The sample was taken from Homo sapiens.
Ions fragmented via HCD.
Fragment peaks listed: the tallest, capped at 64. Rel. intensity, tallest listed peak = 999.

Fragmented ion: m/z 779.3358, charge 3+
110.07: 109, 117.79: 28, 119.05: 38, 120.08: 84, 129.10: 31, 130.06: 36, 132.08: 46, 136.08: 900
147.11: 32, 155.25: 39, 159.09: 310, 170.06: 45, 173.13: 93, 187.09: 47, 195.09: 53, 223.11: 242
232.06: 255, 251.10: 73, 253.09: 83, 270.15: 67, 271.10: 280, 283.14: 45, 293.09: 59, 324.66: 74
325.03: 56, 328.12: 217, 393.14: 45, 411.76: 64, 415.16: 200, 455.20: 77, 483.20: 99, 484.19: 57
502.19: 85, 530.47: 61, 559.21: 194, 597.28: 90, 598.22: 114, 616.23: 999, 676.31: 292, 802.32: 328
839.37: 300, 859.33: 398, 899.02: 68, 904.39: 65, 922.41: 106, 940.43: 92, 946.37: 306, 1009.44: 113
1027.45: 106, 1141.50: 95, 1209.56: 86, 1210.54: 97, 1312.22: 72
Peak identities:
110.07 imm. H
120.08 imm. F
136.08 imm. Y
159.09 imm. W
195.09 internal GH
223.11 internal SY-CO
251.10 internal SY
253.09 y2-H2O
271.10 y2
328.12 y3
415.16 y4
502.19 y5
559.21 y6
598.22 y7-H2O
616.23 y7
676.31 b5
802.32 y8
839.37 b6
859.33 y9
904.39 y17 2+
922.41 b7-H2O
940.43 b7
946.37 y10
1009.44 b8-H2O
1027.45 b8
1209.56 b10-H2O
1210.54 b10-NH3
Proposed peptide: ERDQFYTSLSYSGWGGSSGHD
Estimated probability: 99%
Not ruled out: nothing close
Mods: none; Formula: C101H138N28O37; Calculated mass: 2334.9778 Da; Precursor error: +3.3 ppm; Intensity explained: 78%; Source protein: ADP-ribosylhydrolase ARH1 (ADPRH, P54922); Organism: Homo sapiens; Observed mass: 2334.986 Da; Residues whose order the peaks leave open: E1-Q4, L9-Y11, H20-D21